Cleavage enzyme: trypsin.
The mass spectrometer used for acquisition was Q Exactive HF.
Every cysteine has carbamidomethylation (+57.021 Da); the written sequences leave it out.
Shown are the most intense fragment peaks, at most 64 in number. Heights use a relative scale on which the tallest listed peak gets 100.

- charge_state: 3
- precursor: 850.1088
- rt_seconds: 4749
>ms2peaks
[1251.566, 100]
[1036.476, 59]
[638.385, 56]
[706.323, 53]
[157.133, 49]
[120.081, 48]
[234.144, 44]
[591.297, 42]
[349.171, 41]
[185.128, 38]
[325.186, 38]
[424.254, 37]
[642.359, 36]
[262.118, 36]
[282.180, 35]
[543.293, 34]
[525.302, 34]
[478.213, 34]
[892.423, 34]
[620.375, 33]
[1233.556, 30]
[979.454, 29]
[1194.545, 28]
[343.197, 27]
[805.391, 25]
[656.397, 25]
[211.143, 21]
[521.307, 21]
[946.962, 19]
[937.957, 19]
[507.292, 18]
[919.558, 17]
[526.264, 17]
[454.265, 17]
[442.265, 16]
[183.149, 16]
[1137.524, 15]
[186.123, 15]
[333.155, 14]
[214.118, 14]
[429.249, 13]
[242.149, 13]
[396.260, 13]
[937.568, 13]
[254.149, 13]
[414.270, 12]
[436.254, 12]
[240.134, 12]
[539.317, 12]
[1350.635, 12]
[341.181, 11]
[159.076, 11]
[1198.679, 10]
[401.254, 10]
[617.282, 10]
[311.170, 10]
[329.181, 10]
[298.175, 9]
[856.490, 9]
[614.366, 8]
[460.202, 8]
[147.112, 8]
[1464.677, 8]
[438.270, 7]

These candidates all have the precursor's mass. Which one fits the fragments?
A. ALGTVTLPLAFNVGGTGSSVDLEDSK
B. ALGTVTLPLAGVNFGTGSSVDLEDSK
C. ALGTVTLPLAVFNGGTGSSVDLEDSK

Option: A; peptide: ALGTVTLPLAFNVGGTGSSVDLEDSK. b and y ion matches: 23 for A, 19 for B and 20 for C.

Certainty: 99%
Marked peaks:
mz,ion
147.112,y1
234.144,y2
349.171,y3
478.213,y4
591.297,y5
706.323,y6
805.391,y7
892.423,y8
979.454,y9
1036.476,y10
1137.524,y11
1194.545,y12
1251.566,y13
1350.635,y14
1464.677,y15
946.962,y19^2
185.128,b2
242.149,b3
343.197,b4
442.265,b5
656.397,b7
937.568,b10
1198.679,b12
460.202,y4-H2O
1233.556,y13-H2O
617.282,y13-H2O^2
937.957,y19-H2O^2
325.186,b4-H2O
424.254,b5-H2O
525.302,b6-H2O
638.385,b7-H2O
919.558,b10-H2O
157.133,a2
414.270,a5
159.076,GT internal
183.149,LP-CO internal
186.123,NV-CO internal
211.143,LP internal
214.118,NV internal
262.118,FN internal
282.180,PLA internal
333.155,AFN internal
429.249,PLAF internal
543.293,PLAFN internal
642.359,PLAFNV internal
120.081,imm. F